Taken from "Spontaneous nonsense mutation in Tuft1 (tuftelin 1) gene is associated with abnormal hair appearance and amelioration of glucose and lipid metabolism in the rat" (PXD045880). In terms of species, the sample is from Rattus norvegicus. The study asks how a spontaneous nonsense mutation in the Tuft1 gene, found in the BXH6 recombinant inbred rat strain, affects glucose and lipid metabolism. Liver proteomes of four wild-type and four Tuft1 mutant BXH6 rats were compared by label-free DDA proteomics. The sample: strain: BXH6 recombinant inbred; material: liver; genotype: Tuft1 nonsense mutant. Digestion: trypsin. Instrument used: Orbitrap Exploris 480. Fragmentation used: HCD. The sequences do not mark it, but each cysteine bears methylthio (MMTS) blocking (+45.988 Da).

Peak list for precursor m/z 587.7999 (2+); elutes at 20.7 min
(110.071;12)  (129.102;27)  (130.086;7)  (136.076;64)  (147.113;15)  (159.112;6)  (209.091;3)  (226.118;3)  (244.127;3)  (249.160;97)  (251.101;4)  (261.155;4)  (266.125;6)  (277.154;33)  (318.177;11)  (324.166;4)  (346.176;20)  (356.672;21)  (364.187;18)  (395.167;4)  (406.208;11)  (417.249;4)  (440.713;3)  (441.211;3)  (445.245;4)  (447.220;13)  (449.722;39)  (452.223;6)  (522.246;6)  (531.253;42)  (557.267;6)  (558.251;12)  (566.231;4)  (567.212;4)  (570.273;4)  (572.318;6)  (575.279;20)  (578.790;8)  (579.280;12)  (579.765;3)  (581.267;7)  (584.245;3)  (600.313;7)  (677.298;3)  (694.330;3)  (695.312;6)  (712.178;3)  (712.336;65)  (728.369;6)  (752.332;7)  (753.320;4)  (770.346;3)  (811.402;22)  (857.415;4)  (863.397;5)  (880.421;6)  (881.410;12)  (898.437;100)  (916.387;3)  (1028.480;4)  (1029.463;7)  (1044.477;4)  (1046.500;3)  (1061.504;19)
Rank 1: LYSVHQEGNK
Posterior probability: 99%
Elemental formula: C51H79N15O17
Precursor error: +6.3 ppm
Bond coverage: 9 of 9
Source protein: T-complex protein 1 subunit theta (Cct8, D4ACB8)
Peak identities: 110.071 imm(H), 129.102 y1-H2O, 130.086 y1-NH3, 136.076 imm(Y), 147.113 y1, 244.127 y2-NH3, 249.160 a2, 251.101 YS internal, 261.155 y2, 266.125 HQ internal, 277.154 b2, 318.177 y3, 324.166 SVH internal, 346.176 b3-H2O, 356.672 y6++, 364.187 b3, 395.167 HQE internal, 406.208 y7++, 440.713 y8-H2O++, 441.211 y8-NH3++, 445.245 b4-H2O, 447.220 y4, 449.722 y8++, 452.223 SVHQ internal, 522.246 y9-H2O++, 531.253 y9++, 557.267 y5-H2O, 558.251 y5-NH3, 572.318 a5, 575.279 y5, 578.790 precursor-H2O++, 579.280 precursor-NH3++, 600.313 b5, 694.330 y6-H2O, 695.312 y6-NH3, 712.336 y6, 728.369 b6, 811.402 y7, 857.415 b7, 880.421 y8-H2O, 881.410 y8-NH3, 898.437 y8, 1028.480 b9, 1044.477 y9-NH3, 1061.504 y9